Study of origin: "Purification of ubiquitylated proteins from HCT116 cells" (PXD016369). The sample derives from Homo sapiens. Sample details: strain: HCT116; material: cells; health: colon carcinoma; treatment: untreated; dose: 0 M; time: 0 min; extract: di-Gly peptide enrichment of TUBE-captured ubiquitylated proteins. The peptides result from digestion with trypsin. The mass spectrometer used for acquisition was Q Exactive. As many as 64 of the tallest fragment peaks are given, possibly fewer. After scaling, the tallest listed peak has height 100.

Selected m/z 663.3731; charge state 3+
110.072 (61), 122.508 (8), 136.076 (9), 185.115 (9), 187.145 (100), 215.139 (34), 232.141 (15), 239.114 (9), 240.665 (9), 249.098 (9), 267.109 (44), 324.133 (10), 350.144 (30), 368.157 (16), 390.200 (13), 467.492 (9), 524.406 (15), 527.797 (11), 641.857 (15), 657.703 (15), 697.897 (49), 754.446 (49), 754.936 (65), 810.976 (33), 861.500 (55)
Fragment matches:
| m/z | ion |
|---|---|
| 232.141 | y2 +GR |
| 527.797 | y8 2+ |
| 697.897 | y11 2+ +LVQ |
| 754.446 | y12 2+ +L |
| 810.976 | y13 2+ +I |
| 861.500 | y14 2+ +T |
| 267.109 | b2 +(ac)-SH |
| 368.157 | b3 +T |
| 249.098 | b2-H2O |
| 350.144 | b3-H2O |
| 239.114 | a2 |
| 657.703 | p-NH3 3+ |
| 187.145 | int(TI-CO) |
| 215.139 | int(TI) |
| 110.072 | immonium H |
Top hit: (ac)-SHTILLVQPTK(gg)RPEGR 90%
Calculated mass: 1987.0963 Da; Matched intensity: 77%; Cleavages seen: 6 of 15; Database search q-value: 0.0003; From protein: Enhancer of rudimentary homolog (ERH, P84090); Taxon: Homo sapiens; Observed mass: 1987.097 Da; Residues the ladder does not order: S1-H2, L6-Q8, P9-E14, G15-R16